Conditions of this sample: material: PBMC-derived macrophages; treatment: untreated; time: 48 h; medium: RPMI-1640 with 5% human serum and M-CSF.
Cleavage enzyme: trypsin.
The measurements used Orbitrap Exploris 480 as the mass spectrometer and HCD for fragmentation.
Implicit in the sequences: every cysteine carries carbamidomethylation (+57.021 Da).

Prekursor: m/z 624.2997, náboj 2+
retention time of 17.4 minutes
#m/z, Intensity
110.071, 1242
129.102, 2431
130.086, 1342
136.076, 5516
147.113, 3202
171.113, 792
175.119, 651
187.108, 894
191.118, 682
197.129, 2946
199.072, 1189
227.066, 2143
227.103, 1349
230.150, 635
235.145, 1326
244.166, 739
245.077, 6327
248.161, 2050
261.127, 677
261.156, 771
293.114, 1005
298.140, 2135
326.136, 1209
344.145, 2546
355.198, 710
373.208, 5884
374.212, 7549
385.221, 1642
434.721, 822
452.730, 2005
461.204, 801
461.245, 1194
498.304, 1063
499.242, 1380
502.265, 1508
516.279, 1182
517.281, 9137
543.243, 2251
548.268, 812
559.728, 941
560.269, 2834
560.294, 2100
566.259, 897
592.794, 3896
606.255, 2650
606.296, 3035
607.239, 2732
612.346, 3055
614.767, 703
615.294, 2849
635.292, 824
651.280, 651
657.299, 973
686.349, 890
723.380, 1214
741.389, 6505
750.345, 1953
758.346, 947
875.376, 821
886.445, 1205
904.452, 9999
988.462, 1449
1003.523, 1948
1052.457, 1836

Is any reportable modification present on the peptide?
Negative.

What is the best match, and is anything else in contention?
#1 EDVYENLHTK (almost certain)

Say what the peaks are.
y7+ (904.452) | y6+ (741.389) | b2+ (245.077) | imm Y (136.076) | y1+ (147.113) | y5+ (612.346) | prec-H2O++ (615.294) | b3+ (344.145) | y1-H2O+ (129.102) | b2-H2O+ (227.066) | y2+ (248.161) | y7++ (452.730) | y8+ (1003.523) | y3+ (385.221) | y8++ (502.265) | y1-NH3+ (130.086) | imm H (110.071) | y6-H2O+ (723.380) | b3-H2O+ (326.136) | y7-H2O+ (886.445) | y4+ (498.304) | internal YE (293.114) | y2-H2O+ (230.150)

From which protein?
Tyrosine-protein phosphatase non-receptor type 6 (PTPN6, P29350), residues 561 to 570.